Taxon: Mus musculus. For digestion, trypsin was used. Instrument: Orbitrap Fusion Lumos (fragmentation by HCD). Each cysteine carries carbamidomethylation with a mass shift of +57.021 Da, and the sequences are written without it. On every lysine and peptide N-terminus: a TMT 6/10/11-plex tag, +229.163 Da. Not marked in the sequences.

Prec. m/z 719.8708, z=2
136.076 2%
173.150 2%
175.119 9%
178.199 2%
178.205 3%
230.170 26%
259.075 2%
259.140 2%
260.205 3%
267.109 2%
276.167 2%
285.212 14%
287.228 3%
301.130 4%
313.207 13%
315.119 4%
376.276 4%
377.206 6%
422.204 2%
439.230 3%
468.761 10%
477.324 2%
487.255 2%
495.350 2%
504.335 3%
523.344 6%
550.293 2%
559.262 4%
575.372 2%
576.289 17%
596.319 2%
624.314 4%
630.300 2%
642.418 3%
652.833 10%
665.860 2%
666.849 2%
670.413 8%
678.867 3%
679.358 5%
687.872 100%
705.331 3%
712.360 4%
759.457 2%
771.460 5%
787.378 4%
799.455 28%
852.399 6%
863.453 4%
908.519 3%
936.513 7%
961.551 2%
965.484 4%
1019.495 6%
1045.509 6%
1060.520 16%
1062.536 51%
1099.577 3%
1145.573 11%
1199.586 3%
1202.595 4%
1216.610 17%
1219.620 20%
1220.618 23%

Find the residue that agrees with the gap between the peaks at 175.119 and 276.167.
The difference is 101.048, which corresponds to threonine (T), residue mass 101.048.

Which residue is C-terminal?
Arginine, written R.

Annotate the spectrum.
y_1 +R = 175.119 | y_2 +T = 276.167 | y_3 +Y = 439.230 | y_4 +H = 576.289 | y_5 +E = 705.331 | y_6 +F = 852.399 | y_7 +L = 965.484 | y_8 +P = 1062.536 | b_1 +M[Oxidation] = 377.206 | b_5 = 863.453 | y_2-NH3 = 259.140 | y_3-NH3 = 422.204 | y_4-NH3 = 559.262 | y_8-NH3 = 1045.509 | b_3-CH4SO = 523.344 | b_4-CH4SO = 670.413 | b_5-CH4SO = 799.455 | b_6-CH4SO = 936.513 | b_7-CH4SO = 1099.577 | b_7-H2O = 1145.573 | prec-CH4SO++ = 687.872 | internal PLFE = 487.255 | internal PLFEH = 624.314 | internal PLFEHY = 787.378 | imm Y = 136.076 | tag ion = 230.170

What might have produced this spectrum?
M[Oxidation]PLFEHYTR
Posterior probability: 99%

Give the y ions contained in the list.
y1, y2, y3, y4, y5, y6, y7 and y8.

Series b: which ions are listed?
b1 and b5.

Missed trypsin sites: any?
Count: 0.